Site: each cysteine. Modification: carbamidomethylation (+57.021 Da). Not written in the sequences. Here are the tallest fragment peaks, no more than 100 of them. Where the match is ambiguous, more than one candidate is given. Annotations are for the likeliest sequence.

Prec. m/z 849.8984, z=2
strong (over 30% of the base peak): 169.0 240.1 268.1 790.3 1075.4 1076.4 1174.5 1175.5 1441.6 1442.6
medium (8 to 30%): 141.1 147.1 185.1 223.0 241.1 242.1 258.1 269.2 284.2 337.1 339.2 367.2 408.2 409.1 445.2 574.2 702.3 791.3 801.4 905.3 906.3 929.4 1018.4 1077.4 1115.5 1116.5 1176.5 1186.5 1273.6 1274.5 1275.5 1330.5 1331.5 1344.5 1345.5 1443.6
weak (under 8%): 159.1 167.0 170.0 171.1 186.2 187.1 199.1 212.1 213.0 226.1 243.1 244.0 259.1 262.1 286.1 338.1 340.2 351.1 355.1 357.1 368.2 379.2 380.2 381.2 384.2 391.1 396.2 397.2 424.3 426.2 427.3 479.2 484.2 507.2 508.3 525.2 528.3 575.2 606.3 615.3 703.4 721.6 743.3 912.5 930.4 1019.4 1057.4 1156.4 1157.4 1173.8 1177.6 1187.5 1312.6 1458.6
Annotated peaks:
167.0	y1-H2O
185.1	y1
240.1	b2-H2O
258.1	b2
337.1	b3-H2O
355.1	b3
408.2	b4-H2O
426.2	b4
445.2	y3
507.2	b5-H2O
508.3	b5-NH3
525.2	b5
574.2	y4
575.2	y4 13C
606.3	b6-H2O
790.3	y6
791.3	y6 13C
905.3	y7
906.3	y7 13C
1018.4	y8
1019.4	y8 13C
1057.4	y9-H2O
1075.4	y9
1076.4	y9 13C
1156.4	y10-H2O
1157.4	y10-NH3
1174.5	y10
1175.5	y10 13C
1273.6	y11
1274.5	y11 13C
1344.5	y12
1345.5	y12 13C
1441.6	y13
1442.6	y13 13C
Candidates, best first:
* EQPAVVGLDSEEMER[+10.0083] - confident, 99%
Calculated mass: 1697.7806 Da; Mass error: +1.0 ppm; Organism: Homo sapiens; Measured neutral mass: 1697.782 Da; Residues the ladder does not order: E1-Q2, S10-E11, M13-E14

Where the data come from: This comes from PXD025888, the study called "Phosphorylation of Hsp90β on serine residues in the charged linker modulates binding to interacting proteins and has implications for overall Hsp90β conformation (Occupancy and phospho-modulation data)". The sample was prepared from Homo sapiens. The experiment used Orbitrap Fusion as its mass spectrometer. MS2 resolution: low (0.5 m/z tolerance).